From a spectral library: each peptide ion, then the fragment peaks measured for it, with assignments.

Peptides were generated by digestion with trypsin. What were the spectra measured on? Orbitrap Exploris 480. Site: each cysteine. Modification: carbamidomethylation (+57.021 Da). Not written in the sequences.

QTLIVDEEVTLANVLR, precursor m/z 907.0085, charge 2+
2163.086=2.67,2091.051=3.51
1963.012=1.48,1862.948=1.29
1794.998=27.15,1776.968=3.09
1684.948=1.32 (y15),1583.901=17.35 (y14)
1470.817=36.13 (y13),1367.723=1.58
1357.732=100.00 (y12),1339.721=4.59 (y12-18)
1258.664=90.09 (y11),1252.549=2.10
1242.638=1.21,1240.651=3.09 (y11-18)
1143.638=30.47 (y10),1125.626=4.02 (y10-18)
1014.595=22.28 (y9),1009.517=1.16 (b9-18)
989.532=1.46,936.484=7.80
910.455=1.33 (b8-18),885.551=20.70 (y8)
883.526=1.52,878.448=1.11
876.476=8.83,786.482=22.18 (y7)
786.391=2.15,782.400=1.45 (b7-17)
779.369=1.35,763.396=3.69
685.435=7.10 (y6),680.350=7.07
679.350=4.00,678.347=1.62
652.368=3.40 (b6-18),650.307=1.56
624.315=2.23,597.334=1.84
575.330=1.23,572.352=9.80 (y5)
538.325=3.24 (b5-17),537.339=2.73 (b5-18)
532.352=1.41,501.315=4.91 (y4)
473.188=2.05 (int VDEE),456.282=7.53 (b4)
439.254=9.99 (b4-17),438.271=5.98 (b4-18)
428.287=2.69 (a4),421.209=4.44
411.259=8.26,410.277=2.55
403.229=2.71,403.198=3.24
394.209=1.66,387.271=1.32 (y3)
374.171=2.46,367.209=2.07
343.198=16.10 (b3),328.223=1.79 (int TLI)
328.187=1.16 (int IVD),326.169=2.72 (b3-17)
325.187=15.88 (b3-18),315.203=2.71 (a3)
308.161=3.60,307.177=2.86
288.204=2.22 (y2),280.166=2.86
267.135=1.63,256.130=2.50
249.124=1.93,245.129=2.18
237.124=1.40,230.114=17.83 (b2)
229.118=1.32 (int EV),228.135=2.62
227.176=2.39 (int LI),217.134=1.48
215.139=3.10 (int TL),213.087=3.37 (b2-17)
212.103=10.21 (b2-18),201.124=1.35 (int VT)
199.181=3.00 (int LI-28),197.129=1.33 (int TL-18)
194.092=1.73,185.165=1.39
185.092=4.82,175.119=5.82 (y1)
169.134=1.41,166.086=2.30
159.092=1.71,155.082=1.98
147.113=1.32,140.071=2.00
136.076=7.05,129.102=4.10
120.081=5.99,110.071=2.77
Estimated confidence: 99%

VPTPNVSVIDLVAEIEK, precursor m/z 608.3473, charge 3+
1135.638=1.94 (b11),1029.583=6.18 (y9)
1022.552=36.45 (b10),916.498=27.00 (y8)
907.526=2.84 (b9),801.472=10.94 (y7)
794.440=29.09 (b8),776.425=11.64 (b8-18)
766.445=2.66 (a8),748.442=1.22
735.383=1.50,725.382=2.98
695.372=13.36 (b7),688.387=30.46 (y6)
678.434=1.07,677.360=25.58 (b7-18)
667.376=1.67 (a7),641.351=1.93
596.301=1.14 (int PTPNVS),589.378=1.68
589.318=37.76 (y5),589.264=1.09
557.766=1.12,542.282=1.77
528.267=4.32,526.324=1.41
520.286=2.61,518.283=6.33 (y4)
516.196=1.14,509.271=11.29 (b5)
500.270=3.17 (y4-18),497.271=1.48 (int PNVSV)
481.278=1.53 (a5),479.261=1.19
459.225=1.68,443.214=2.22 (int AEIE)
434.273=1.27,434.239=9.96
429.197=1.08,415.221=1.26 (int SVID)
413.239=2.58 (int LVAE),412.215=1.02
411.196=1.17,410.203=1.31 (int PTPN)
409.186=1.26,399.223=2.37 (int DLVA)
398.204=1.25 (int PNVS),389.240=7.93 (y3)
385.245=1.21,380.227=5.61
380.193=2.33,374.217=100.00
373.207=1.58,364.150=4.04
362.216=1.74,348.190=1.23
346.139=6.05,342.201=1.39 (int IDL)
339.207=1.01,334.175=1.36
328.187=5.47 (int VID),320.207=89.69
314.171=2.53 (int AEI),311.172=5.50 (int PNV)
302.196=1.69,300.156=5.25 (int VAE)
298.176=1.48 (b3),276.156=5.33 (y2)
263.106=7.99,258.145=4.97 (y2-18)
249.160=1.29,245.187=1.22
243.135=2.14 (int EI),240.135=1.67
235.108=4.42,229.118=9.94 (int ID)
215.139=2.64 (int EI-28),213.160=1.43 (int VI)
212.103=1.84 (int PN),201.124=6.81 (int ID-28)
201.087=2.46 (int AE),199.181=1.35
199.108=1.34 (int PT),197.128=1.64 (b2)
187.144=1.34,185.165=3.05 (int VI-28)
175.118=1.19,171.112=3.01 (int VA)
147.113=4.71 (y1),146.081=5.95
143.118=1.57 (int VA-28),136.075=2.30
132.102=1.13,130.086=2.37 (y1-17)
130.065=1.05,129.102=3.46 (y1-18)
120.081=7.35,117.091=1.81
113.060=11.98
Estimated confidence: 90%